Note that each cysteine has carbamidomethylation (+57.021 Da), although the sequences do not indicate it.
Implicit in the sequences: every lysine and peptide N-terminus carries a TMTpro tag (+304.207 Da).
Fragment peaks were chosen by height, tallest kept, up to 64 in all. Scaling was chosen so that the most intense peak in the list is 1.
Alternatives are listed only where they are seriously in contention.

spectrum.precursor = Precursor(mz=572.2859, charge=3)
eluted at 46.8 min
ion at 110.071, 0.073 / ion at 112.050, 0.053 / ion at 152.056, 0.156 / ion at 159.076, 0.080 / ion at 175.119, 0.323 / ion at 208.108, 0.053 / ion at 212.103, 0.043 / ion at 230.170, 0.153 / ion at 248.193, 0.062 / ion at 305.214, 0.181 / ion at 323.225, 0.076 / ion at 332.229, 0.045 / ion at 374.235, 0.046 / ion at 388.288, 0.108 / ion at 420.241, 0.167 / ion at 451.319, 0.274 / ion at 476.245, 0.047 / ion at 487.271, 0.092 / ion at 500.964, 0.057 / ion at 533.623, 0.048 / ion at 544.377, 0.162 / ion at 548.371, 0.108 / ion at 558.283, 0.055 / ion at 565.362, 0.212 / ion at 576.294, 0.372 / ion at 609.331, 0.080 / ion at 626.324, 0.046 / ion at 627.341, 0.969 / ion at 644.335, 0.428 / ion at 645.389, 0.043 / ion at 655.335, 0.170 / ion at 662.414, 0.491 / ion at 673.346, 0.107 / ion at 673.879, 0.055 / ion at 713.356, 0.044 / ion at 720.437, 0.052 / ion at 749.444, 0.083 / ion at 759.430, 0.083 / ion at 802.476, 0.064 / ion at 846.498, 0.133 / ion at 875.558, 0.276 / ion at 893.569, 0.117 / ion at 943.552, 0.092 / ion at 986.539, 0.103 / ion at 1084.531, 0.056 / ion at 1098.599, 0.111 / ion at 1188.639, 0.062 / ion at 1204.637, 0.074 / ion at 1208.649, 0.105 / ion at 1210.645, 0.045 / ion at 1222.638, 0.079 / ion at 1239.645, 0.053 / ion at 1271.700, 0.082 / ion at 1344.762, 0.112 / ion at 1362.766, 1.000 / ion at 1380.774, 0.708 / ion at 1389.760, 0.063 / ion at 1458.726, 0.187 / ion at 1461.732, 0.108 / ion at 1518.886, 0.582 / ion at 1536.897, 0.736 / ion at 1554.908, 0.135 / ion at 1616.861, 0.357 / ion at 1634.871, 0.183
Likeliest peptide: S(+79.97)KS(+79.97)PASVDR
Assignment confidence: 0.90
Could also be: none found
Chemical formula: C54[13C]14H119N15[15N]4O27P2; Precursor error: +0.6 ppm; Intensity explained: 10%; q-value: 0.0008; Protein's organism: Mus musculus
Peaks accounted for: y1 175.119 | y4 476.245 | y6 644.335 | b7++ 713.356 | y6-H2O 626.324 | b3-H3PO4++ 487.271 | tag ion 305.214

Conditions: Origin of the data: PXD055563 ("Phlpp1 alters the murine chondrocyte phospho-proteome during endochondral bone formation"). Origin (species): Mus musculus. Sample conditions: material: chondrocytes; extract: phosphopeptide enriched (Fe-NTA); fraction: 02. Protease for the digest: trypsin. Spectra were acquired on Orbitrap Fusion Lumos.